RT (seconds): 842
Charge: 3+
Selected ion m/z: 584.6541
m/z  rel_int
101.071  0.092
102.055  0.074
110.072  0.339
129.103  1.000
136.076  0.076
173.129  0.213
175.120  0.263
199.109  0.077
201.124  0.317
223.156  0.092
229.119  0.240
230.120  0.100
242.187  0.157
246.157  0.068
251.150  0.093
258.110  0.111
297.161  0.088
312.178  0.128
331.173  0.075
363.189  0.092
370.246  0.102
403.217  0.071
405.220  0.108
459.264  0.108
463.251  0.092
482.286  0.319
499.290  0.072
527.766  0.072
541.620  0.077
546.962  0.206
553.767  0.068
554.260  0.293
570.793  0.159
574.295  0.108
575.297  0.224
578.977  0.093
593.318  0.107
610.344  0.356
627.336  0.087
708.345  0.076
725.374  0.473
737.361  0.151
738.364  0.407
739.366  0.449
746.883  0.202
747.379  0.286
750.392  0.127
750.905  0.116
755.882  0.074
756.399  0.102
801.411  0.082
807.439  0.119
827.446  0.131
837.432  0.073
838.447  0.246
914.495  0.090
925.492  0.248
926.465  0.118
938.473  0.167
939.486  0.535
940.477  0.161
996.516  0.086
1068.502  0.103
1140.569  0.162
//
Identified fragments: 175.12 is y_1 | 312.18 is y_2 | 482.29 is y_4 | 610.34 is y_5 | 725.37 is y_6 | 363.19 is y_6++ | 838.45 is y_7 | 925.49 is y_8 | 463.25 is y_8++ | 996.52 is y_9 | 1140.57 is y_11 | 570.79 is y_11++ | 627.34 is y_12++ | 755.88 is y_14++ | 546.96 is y_15+++ | 242.19 is b_2 | 370.25 is b_3 | 499.29 is b_4 | 914.50 is b_9 | 593.32 is y_5-NH3 | 297.16 is y_5-NH3++ | 708.35 is y_6-NH3 | 746.88 is y_14-H2O++ | 747.38 is y_14-NH3++ | 578.98 is precursor-NH3+++ | 173.13 is SL-CO internal | 201.12 is SL internal | 223.16 is LH-CO internal | 229.12 is LD internal | 251.15 is LH internal | 258.11 is QE internal | 101.07 is Q immonium | 102.06 is E immonium | 110.07 is H immonium
Hits: {"IKQEIGSASLDQGLHR": "99%"}
Mods: none
Error: +4.5 ppm
Bond coverage: 13 of 15
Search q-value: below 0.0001
Source protein: DUF445 domain-containing protein (DEACI_1045, A0A8S0WEV0)
Organism: Acididesulfobacillus acetoxydans
Residues the ladder does not order: G6-S7, G13-L14

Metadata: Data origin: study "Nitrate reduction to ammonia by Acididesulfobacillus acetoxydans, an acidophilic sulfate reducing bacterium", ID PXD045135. The sample was obtained from Acididesulfobacillus acetoxydans. Sample conditions: strain: DSM 29876; material: cells; medium: anoxic basal medium with glycerol and yeast extract; time: mid-exponential phase; treatment: nitrate as electron acceptor (20 mM nitrate). Digestion: trypsin. MS2 spectra: HCD, acquired on Orbitrap Exploris 480.